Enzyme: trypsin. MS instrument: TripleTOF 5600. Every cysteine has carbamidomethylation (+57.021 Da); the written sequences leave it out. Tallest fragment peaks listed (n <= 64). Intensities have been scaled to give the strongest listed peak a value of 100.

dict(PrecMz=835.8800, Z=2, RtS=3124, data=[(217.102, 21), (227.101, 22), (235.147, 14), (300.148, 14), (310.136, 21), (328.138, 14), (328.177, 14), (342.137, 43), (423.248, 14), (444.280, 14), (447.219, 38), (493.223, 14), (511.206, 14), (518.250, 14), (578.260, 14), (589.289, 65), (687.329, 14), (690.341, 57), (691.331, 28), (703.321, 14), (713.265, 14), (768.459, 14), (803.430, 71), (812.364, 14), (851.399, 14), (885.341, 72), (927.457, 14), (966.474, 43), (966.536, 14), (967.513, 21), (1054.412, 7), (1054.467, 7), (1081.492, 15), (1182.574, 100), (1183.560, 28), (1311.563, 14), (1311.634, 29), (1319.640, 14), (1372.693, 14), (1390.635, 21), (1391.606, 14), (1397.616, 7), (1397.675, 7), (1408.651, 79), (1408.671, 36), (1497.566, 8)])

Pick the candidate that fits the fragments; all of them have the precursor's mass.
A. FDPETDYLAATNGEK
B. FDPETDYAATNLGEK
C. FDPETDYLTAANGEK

Answer: C (FDPETDYLTAANGEK). Matches (b and y ions) = 6 for A, 4 for B and 8 for C.

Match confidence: near certain, 99%
Interpreted peaks: y4 447.219, y5 518.250, y6 589.289, y7 690.341, y8 803.430, y9 966.474, y11 1182.574, y13 1408.651, y13-H2O 1390.635, y13-NH3 1391.606, internal PE 227.101